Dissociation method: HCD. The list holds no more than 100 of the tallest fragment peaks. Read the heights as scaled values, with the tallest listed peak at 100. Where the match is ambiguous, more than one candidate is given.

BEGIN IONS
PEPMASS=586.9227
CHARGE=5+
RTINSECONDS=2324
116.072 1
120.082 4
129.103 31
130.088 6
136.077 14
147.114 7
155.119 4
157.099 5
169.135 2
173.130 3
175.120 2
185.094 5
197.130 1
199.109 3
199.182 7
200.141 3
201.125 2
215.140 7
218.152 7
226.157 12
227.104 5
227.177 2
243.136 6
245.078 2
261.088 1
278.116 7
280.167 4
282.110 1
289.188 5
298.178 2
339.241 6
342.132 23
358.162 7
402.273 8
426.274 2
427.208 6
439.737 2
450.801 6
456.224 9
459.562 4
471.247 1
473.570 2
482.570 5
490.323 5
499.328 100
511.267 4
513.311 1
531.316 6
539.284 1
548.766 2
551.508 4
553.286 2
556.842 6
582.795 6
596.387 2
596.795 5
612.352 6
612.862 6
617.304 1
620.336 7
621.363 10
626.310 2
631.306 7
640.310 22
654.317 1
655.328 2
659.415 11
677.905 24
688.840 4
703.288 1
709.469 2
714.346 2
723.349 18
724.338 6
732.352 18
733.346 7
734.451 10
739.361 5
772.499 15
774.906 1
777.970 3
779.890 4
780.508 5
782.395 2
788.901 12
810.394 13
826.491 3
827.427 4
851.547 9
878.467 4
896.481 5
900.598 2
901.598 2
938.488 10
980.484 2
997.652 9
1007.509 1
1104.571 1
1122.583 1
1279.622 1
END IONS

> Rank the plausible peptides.
SPDRPWAKPEDPSLLEDPKIKEIAAK
Confidence in the match: firm, 99%

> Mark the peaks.
129.103 is y1-H2O | 130.088 is y1-NH3 | 147.114 is y1 | 157.099 is a2 | 185.094 is b2 | 199.109 is internal-PE-CO | 199.182 is internal-LL-CO | 200.141 is y2-H2O | 201.125 is y2-NH3 | 215.140 is internal-LE-CO | 218.152 is y2 | 226.157 is internal-KP | 227.104 is internal-PE | 227.177 is internal-LL | 243.136 is internal-LE | 245.078 is internal-ED | 280.167 is internal-PSL-H2O | 282.110 is b3-H2O | 289.188 is y3 | 298.178 is internal-PSL | 339.241 is internal-PKI | 342.132 is internal-PED | 358.162 is internal-LED | 402.273 is y4 | 427.208 is b11(3+) | 450.801 is y8(2+) | 456.224 is b4 | 459.562 is b12(3+) | 471.247 is internal-LLED | 490.323 is y9-H2O(2+) | 499.328 is y9(2+) | 513.311 is y5-H2O | 531.316 is y5 | 553.286 is b5 | 556.842 is y10(2+) | 582.795 is b10(2+) | 612.352 is y11-H2O(2+) | 621.363 is y11(2+) | 631.306 is b11-H2O(2+) | 640.310 is b11(2+) | 659.415 is y6 | 677.905 is y12(2+) | 688.840 is b12(2+) | 709.469 is internal-PKIKEI | 723.349 is b13-H2O(2+) | 732.352 is b13(2+) | 734.451 is y13(2+) | 739.361 is b6 | 772.499 is y7 | 777.970 is y14(2+) | 779.890 is b14-H2O(2+) | 782.395 is a7 | 788.901 is b14(2+) | 810.394 is b7 | 826.491 is y15(2+) | 900.598 is y8 | 901.598 is y8 13C | 938.488 is b8 | 997.652 is y9 | 1279.622 is b11